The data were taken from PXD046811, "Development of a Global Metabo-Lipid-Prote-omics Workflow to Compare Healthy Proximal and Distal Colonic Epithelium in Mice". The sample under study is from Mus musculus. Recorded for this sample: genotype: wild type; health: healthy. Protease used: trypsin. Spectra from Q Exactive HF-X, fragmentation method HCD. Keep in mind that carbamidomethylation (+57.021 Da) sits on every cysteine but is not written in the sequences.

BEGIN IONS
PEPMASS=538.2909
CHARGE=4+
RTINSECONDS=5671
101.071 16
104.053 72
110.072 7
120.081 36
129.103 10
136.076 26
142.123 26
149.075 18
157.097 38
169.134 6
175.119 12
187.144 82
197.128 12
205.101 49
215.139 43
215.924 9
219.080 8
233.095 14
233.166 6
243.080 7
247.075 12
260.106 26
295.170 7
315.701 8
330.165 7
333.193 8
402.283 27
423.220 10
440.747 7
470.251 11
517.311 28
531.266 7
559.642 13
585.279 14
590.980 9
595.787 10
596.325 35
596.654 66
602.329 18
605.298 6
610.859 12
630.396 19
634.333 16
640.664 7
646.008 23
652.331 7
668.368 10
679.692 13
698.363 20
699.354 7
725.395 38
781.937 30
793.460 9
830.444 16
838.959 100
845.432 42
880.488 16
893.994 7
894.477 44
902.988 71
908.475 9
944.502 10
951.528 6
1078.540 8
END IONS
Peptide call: ITMQNLNDRLASYLDKVR
Assignment confidence: uncertain
Competing matches: LTMQNLNDRLASYLDKVR (uncertain)
The sequence fits with Ile and with Leu.
Peaks accounted for, assuming the first: 175.119: y1+, 402.283: y3+, 517.311: y4+, 630.396: y5+, 315.701: y5++, 793.460: y6+, 880.488: y7+, 440.747: y7++, 951.528: y8+, 610.859: y10++, 668.368: y11++, 725.395: y12++, 781.937: y13++, 838.959: y14++, 559.642: y14+++, 902.988: y15++, 602.329: y15+++, 646.008: y16+++, 679.692: y17+++, 215.139: b2+, 830.444: y14-NH3++, 894.477: y15-NH3++, 197.128: b2-H2O+, 187.144: a2+, 205.101: int. TM-CO, 233.095: int. TM, 260.106: int. MQ, 101.071: imm Q, 104.053: imm M, 136.076: imm Y
Likely interfering peptide: KKYDVDTLDMVFLDHWK, 4+, precursor 539.03. Ions: 333.193: y2+, 470.251: y3+, 585.279: y4+, 698.363: y5+, 845.432: y6+, 944.502: y7+, 1078.540: b9+